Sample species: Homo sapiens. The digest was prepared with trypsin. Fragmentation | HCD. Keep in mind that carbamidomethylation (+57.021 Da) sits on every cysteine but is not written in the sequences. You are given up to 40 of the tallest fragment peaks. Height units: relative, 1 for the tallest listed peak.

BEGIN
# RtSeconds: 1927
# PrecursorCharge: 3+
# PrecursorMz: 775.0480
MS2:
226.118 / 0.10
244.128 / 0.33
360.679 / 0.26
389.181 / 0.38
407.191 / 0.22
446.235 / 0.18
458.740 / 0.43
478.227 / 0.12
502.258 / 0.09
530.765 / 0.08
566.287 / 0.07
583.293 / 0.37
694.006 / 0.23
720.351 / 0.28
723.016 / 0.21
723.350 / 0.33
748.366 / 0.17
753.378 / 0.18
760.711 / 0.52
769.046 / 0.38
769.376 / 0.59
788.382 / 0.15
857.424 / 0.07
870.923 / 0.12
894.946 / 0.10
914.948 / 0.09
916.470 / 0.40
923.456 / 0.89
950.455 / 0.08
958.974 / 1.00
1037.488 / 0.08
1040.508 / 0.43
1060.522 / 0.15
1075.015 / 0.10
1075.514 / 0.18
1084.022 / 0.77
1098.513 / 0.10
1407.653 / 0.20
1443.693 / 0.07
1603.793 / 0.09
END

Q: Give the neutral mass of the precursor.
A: Taking the proton mass 1.00728 off the m/z and then multiplying by 3 gives 2322.122 Da.

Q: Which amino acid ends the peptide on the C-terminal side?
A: Arginine [R].

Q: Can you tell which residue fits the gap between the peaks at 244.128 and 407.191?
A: The difference is 163.063, which corresponds to tyrosine (Y), residue mass 163.063.

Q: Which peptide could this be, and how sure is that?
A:
1. (+43.01)-LSYAGGRPPSYAGSPVHHAAER (0.99)

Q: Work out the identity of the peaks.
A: y4 (446.235), y5 (583.293), y6 (720.351), y6^2 (360.679), y8 (916.470), y8^2 (458.740), y9^2 (502.258), y10 (1060.522), y10^2 (530.765), y11^2 (566.287), y15^2 (788.382), y17^2 (894.946), y18^2 (923.456), y19^2 (958.974), y20^2 (1040.508), y20^3 (694.006), y21^2 (1084.022), y21^3 (723.016), b2 (244.128), b3 (407.191), b4 (478.227), b7 (748.366), b14 (1407.653), b16 (1603.793), b17^2 (870.923), b21^2 (1075.015), y16-H2O^2 (857.424), y18-NH3^2 (914.948), y19-NH3^2 (950.455), y21-NH3^2 (1075.514), b2-H2O (226.118), b3-H2O (389.181), parent-H2O^3 (769.046), parent-NH3^3 (769.376), y21^3 iso1 (723.350)